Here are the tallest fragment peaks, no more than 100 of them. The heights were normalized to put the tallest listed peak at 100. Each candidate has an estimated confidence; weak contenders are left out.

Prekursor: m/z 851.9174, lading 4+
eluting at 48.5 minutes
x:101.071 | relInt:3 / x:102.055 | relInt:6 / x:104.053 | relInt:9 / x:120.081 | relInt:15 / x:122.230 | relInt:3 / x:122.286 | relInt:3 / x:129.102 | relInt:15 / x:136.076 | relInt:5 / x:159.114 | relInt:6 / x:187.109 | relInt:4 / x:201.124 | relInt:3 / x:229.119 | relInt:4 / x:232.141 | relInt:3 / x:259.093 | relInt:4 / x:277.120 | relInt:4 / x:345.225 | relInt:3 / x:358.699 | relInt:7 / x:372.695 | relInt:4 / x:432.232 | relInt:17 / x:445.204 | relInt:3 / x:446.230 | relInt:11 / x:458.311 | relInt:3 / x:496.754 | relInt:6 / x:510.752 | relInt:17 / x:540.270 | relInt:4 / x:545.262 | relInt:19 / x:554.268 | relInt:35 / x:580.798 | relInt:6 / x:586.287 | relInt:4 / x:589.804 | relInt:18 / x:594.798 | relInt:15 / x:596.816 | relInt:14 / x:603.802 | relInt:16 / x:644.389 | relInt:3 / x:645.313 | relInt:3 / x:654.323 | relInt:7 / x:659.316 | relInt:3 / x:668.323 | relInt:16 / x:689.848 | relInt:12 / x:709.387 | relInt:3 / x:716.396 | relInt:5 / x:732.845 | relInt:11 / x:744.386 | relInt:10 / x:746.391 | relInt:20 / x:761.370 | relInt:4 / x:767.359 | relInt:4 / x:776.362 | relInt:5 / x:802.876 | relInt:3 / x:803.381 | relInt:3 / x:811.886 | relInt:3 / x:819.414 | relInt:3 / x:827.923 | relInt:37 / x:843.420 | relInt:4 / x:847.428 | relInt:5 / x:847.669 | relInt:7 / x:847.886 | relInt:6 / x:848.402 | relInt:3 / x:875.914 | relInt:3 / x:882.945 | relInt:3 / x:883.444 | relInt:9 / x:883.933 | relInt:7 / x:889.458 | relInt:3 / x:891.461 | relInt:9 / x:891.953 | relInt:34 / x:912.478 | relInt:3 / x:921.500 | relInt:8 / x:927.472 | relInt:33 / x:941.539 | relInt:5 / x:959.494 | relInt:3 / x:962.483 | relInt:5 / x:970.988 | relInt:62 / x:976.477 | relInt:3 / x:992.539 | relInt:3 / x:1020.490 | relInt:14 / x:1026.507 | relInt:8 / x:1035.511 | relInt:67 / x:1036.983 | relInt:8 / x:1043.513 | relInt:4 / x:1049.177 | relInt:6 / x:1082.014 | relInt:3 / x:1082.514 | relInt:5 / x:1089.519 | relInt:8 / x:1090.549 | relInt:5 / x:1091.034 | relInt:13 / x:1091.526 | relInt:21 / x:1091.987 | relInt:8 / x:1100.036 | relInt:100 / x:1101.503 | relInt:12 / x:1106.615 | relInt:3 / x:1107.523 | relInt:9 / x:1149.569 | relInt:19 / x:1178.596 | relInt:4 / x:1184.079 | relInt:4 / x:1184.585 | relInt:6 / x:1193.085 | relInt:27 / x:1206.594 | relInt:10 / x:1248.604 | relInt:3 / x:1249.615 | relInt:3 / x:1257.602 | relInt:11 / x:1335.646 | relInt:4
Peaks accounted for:
101.071,imm. Q
102.055,imm. E
104.053,imm. M
120.081,imm. F
136.076,imm. Y
159.114,internal-SV-CO
187.109,internal-SV
201.124,internal-VE-CO
229.119,internal-VE
232.141,y2
259.093,internal-EE
277.120,internal-FE
345.225,y3
372.695,b6²⁺
446.230,b7²⁺
458.311,y4
510.752,b8²⁺
545.262,b9-H2O²⁺
554.268,b9²⁺
594.798,b10-H2O²⁺
596.816,y9²⁺
603.802,b10²⁺
644.389,y5
645.313,b5
654.323,y10²⁺
659.316,b11-H2O²⁺
668.323,b11²⁺
689.848,y11²⁺
732.845,b12²⁺
744.386,b6
746.391,y12²⁺
767.359,b13-H2O²⁺
776.362,b13²⁺
802.876,b14-H2O²⁺
803.381,b14-H2O²⁺ isotope
811.886,b14²⁺
819.414,y13-NH3²⁺
827.923,y13²⁺
847.669,precursor-NH3⁴⁺
875.914,b15²⁺
882.945,y14-H2O²⁺
883.444,y14-NH3²⁺
891.461,b7
891.953,y14²⁺
921.500,y7
927.472,y15²⁺
962.483,y16-NH3²⁺
970.988,y16²⁺
1020.490,b8
1026.507,y17-H2O²⁺
1035.511,y17²⁺
1049.177,y26³⁺
1089.519,b9-H2O
1091.034,y18-H2O²⁺
1091.526,y18-NH3²⁺
1100.036,y18²⁺
1107.523,b9
1149.569,y19²⁺
1178.596,a10
1184.079,y20-H2O²⁺
1184.585,y20-H2O²⁺ isotope
1193.085,y20²⁺
1206.594,b10
1248.604,y21-H2O²⁺
1257.602,y21²⁺
1335.646,b11
Sequence: MKDRNVFESVEESAQYIADRDYNWLIGR (prob. 99%)
Monoisotopic mass: 3403.6255 Da | Explained intensity: 81% | Backbone bonds with an ion: 21 of 27 | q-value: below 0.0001 | Protein: Conserved archaeal protein (MMP0141, Q6M0X7) | Organism: Methanococcus maripaludis | Precursor neutral mass: 3403.640 Da | Stretches of unproven order: M1-K2, D3-N5, R20-D21, Y22-N23, G27-R28

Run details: The study's record names Nitratidesulfovibrio vulgaris str. Hildenborough and Methanococcus maripaludis S2. Digestion enzyme: trypsin. The instrument was Orbitrap Exploris 480, and the fragmentation method was HCD.